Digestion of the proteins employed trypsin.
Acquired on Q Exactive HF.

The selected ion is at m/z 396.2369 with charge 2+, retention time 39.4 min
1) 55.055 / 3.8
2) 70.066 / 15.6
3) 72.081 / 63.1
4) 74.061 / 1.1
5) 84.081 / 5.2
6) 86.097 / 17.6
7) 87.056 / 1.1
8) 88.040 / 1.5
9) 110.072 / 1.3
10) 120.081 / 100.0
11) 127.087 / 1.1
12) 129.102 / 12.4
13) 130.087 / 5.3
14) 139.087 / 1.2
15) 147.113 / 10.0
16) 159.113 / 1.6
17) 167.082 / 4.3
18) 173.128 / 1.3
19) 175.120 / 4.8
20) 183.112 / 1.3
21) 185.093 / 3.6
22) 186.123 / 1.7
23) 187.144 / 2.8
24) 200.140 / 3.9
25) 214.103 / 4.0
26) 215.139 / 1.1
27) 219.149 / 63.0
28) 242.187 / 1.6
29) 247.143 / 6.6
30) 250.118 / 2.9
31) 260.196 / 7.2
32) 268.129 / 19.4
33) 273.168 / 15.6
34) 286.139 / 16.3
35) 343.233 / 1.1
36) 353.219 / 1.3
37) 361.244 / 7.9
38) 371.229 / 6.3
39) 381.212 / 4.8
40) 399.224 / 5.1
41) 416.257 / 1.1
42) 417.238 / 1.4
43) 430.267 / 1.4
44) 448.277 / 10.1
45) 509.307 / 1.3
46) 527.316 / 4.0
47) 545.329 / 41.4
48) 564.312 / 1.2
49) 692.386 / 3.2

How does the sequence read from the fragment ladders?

A precursor at m/z 396.2369 with charge 2+ means a neutral mass of 790.459 Da.

Start at 19.018 (water plus a proton) and follow the y series from the C-terminus:
y1 147.113: +128.095 = K
y2 260.196: +113.083 = L/I
y3 361.244: +101.048 = T
y4 448.277: +87.033 = S
y5 545.329: +97.052 = P
From the final y ion to the whole peptide (MH+): 246.14 = a gap that fits F + V (order open)

Together the steps give [gap 246.14]PSTLK, with each open stretch written as its mass. Mass does not tell L from I, so L stands for either.

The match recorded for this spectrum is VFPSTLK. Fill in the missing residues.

246.14 = VF (calculated 246.137)
The whole peptide comes to 790.459 Da, against 790.459 measured.

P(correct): 0.99
Fragment assignments:
- y1, 147.113
- y2, 260.196
- y3, 361.244
- y4, 448.277
- y5, 545.329
- y5^2, 273.168
- b2, 247.143
- y1-H2O, 129.102
- y1-NH3, 130.087
- y2-H2O, 242.187
- y3-H2O, 343.233
- y4-H2O, 430.267
- y5-H2O, 527.316
- a2, 219.149
- internal PS-H2O, 167.082
- internal PS, 185.093
- internal TL-CO, 187.144
- internal TL, 215.139
- internal PST-H2O, 268.129
- internal PST, 286.139
- internal PSTL, 399.224
- P immonium, 70.066
- V immonium, 72.081
- T immonium, 74.061
- K-NH3 immonium, 84.081
- L/I immonium, 86.097
- F immonium, 120.081